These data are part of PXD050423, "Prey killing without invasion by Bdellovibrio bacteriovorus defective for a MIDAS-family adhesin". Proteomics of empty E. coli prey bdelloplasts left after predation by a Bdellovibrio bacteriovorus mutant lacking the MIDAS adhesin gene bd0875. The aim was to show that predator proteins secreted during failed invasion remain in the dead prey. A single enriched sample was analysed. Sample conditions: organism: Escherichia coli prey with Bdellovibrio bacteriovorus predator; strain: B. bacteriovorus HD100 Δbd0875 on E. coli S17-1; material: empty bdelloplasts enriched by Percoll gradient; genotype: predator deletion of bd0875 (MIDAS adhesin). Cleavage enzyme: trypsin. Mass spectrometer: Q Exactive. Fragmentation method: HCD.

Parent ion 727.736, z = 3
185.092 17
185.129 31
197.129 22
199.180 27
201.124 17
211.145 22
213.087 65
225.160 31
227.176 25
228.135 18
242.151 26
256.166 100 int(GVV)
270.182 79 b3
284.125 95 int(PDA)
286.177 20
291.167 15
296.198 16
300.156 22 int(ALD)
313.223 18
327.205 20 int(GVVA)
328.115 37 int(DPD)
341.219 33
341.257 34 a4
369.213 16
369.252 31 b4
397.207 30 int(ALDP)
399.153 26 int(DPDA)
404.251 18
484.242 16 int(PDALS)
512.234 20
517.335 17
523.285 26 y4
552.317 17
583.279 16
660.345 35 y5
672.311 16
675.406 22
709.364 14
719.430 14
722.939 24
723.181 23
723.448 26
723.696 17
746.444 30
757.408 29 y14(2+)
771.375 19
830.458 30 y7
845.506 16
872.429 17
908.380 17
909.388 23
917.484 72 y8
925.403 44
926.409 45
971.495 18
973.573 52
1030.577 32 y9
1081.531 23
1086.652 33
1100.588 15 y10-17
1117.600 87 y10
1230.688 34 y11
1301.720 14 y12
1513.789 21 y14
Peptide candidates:
  LGVVALDPDALSISGLHNYVK, 99%
PTMs: none
Formula: C99H161N25O30
Theoretical neutral mass: 2180.1841 Da
Matched intensity: 47%
Neutral mass: 2180.186 Da
Order not fixed by the main ion series: L1-V3, A5-D7, P8-D9, G15-L16, N18-K21